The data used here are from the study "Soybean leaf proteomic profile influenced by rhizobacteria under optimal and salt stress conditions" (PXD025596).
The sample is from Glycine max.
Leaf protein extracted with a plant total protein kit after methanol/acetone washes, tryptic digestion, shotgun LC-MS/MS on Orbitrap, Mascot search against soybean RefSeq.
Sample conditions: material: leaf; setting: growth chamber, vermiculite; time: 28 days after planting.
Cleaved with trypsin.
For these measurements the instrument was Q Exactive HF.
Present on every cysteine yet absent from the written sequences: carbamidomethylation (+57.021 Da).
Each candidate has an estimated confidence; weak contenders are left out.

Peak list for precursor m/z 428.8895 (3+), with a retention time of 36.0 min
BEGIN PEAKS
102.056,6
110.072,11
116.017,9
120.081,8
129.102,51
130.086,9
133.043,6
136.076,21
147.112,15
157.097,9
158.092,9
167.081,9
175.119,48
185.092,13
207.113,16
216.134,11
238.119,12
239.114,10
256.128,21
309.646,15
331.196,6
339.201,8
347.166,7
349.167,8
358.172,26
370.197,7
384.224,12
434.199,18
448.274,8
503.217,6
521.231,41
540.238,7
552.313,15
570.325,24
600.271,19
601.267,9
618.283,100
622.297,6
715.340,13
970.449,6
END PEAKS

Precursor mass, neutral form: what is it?
M = (m/z − 1.00728) × 3 = 1283.647 Da.

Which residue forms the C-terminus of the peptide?
That is arginine (R).

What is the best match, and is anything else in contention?
VSKPSAPPSSGDR - 99%

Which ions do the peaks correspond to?
int. PS-CO at 157.097, y1-NH3 at 158.092, int. PS-H2O at 167.081, y1 at 175.119, int. PS at 185.092, int. SK at 216.134, int. PSA-H2O at 238.119, int. PSA at 256.128, y6^2+ at 309.646, y3 at 347.166, y7-H2O^2+ at 349.167, y7^2+ at 358.172, int. KPSA at 384.224, y4 at 434.199, y5-H2O at 503.217, y5 at 521.231, b6-H2O at 552.313, b6 at 570.325, y6-H2O at 600.271, y6 at 618.283, y7 at 715.340

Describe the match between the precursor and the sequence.
The calculated value is m/z 428.8896, and the resulting error is -0.2 ppm.

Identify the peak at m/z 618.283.
m/z 618.283 corresponds to y6, i.e. the last 6 residues (PSSGDR), charge 1+.